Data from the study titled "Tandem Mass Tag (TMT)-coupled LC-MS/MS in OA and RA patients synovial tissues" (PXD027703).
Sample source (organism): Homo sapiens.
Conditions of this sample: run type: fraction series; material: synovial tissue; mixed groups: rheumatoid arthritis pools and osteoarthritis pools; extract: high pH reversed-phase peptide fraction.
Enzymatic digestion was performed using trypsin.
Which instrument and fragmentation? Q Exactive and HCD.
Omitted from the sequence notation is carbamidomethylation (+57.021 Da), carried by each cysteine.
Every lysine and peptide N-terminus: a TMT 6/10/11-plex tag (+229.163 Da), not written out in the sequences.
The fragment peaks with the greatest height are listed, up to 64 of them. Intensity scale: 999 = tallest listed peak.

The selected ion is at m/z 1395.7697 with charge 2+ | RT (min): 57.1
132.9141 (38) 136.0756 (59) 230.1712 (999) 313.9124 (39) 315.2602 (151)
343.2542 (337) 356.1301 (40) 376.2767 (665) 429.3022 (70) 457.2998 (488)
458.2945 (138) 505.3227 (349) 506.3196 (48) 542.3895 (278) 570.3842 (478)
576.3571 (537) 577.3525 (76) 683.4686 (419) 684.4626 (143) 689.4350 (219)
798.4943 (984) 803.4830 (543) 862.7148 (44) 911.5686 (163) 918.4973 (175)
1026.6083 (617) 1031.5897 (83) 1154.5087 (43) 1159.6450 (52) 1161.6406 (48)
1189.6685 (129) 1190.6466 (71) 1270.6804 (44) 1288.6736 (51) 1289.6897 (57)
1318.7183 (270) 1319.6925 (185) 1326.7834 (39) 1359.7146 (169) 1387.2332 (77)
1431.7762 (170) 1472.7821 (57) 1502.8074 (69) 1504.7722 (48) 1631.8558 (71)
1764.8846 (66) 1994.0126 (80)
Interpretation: LNLLDLDYELAEQLDNIAEK
Estimated probability: 99%
Modified residues: only the fixed ones; Formula: C119[13C]8H206N26[15N]2O41; Monoisotopic mass: 2789.5104 Da; Share of listed intensity explained: 87%; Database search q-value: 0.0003; Organism: Homo sapiens; Observed mass: 2789.525 Da; Order taken from the database: none
Ions assigned: 230.1712 [intact tag], 798.4943 [b5], 376.2767 [y1], 1026.6083 [b7], 803.4830 [y5], 576.3571 [y3], 457.2998 [b2], 570.3842 [b3], 683.4686 [b4], 505.3227 [y2], 343.2542 [b1], 542.3895 [a3], 1318.7183 [b9], 689.4350 [y4], 918.4973 [y6], 1431.7762 [b10], 1359.7146 [y10], 911.5686 [b6], 315.2602 [a1], 1189.6685 [b8], 1031.5897 [y7], 1387.2332 [precursor-NH3^2], 1631.8558 [b12], 429.3022 [a2], 1502.8074 [b11], 136.0756 [immonium Y], 1159.6450 [y8], 1288.6736 [y9], 1270.6804 [y9-H2O]